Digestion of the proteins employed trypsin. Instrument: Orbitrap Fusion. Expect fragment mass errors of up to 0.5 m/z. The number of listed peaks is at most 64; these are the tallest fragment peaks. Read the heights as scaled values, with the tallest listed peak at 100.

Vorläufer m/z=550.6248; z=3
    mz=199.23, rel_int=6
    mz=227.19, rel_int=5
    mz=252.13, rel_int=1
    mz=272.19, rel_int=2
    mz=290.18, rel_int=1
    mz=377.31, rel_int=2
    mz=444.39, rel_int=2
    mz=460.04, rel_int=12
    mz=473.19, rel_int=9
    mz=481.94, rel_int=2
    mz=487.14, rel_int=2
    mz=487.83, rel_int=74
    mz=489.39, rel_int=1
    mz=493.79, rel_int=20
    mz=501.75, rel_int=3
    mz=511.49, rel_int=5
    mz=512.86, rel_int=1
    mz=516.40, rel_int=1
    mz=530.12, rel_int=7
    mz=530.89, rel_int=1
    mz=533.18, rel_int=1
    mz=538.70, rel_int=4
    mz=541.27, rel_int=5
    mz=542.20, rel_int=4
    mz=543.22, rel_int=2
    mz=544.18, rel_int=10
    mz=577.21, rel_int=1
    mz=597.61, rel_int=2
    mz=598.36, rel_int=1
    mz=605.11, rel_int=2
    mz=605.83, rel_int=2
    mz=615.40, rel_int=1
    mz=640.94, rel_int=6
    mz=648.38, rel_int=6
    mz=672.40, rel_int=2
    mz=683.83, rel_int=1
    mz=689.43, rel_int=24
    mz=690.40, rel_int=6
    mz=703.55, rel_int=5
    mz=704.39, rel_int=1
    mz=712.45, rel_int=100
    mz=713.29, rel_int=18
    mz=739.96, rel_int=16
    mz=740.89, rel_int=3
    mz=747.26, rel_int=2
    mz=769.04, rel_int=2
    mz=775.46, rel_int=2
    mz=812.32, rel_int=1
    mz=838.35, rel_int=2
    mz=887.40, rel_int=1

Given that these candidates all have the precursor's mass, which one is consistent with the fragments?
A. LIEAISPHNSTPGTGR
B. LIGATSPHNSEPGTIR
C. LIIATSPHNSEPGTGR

B

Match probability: 99%
What each peak is: [(199.23, "a2"), (227.19, "b2"), (648.38, "y12(2+)"), (712.45, "y14(2+)"), (769.04, "y15(2+)")]